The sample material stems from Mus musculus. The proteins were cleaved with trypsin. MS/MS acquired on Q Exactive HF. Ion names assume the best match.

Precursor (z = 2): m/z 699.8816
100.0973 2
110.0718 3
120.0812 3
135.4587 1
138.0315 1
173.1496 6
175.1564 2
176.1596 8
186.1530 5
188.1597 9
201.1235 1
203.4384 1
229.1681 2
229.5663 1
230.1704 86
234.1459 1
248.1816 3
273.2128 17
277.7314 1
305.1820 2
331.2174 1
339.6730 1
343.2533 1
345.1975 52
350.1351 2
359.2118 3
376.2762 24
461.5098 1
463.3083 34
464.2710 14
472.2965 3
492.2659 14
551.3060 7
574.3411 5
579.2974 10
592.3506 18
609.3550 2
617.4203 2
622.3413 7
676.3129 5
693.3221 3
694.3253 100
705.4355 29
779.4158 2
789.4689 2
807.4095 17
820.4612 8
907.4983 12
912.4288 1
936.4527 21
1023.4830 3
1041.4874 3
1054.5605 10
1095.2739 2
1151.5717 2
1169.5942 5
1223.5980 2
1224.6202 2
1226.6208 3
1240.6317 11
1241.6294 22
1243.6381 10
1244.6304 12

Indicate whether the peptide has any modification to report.
Yes, this peptide has a TMT 6/10/11-plex tag on the N-terminus and a TMT 6/10/11-plex tag on K8.

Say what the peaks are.
694.3253 b4, 230.1704 tag ion, 345.1975 b1, 463.3083 y2, 705.4355 y4, 376.2762 y1, 936.4527 b6, 592.3506 y3, 807.4095 b5, 492.2659 b2, 464.2710 a2, 907.4983 y6, 579.2974 b3, 1054.5605 y7, 820.4612 y5, 551.3060 a3, 676.3129 b4-18, 574.3411 y3-18, 1023.4830 b7, 120.0812 Imm-F, 779.4158 a5, 350.1351 internal FSD

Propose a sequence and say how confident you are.
(+229.16)-DFSDIESK(+229.16) [confident, 99%]

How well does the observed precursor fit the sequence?
Theoretical m/z 699.8795; mass error +3.0 ppm.

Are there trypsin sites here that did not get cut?
No.

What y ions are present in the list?
y1, y2, y3, y4, y5, y6 and y7.

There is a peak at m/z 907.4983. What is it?
For m/z 907.4983, the assignment is y6: the last 6 residues (SDIESK), charge 1+.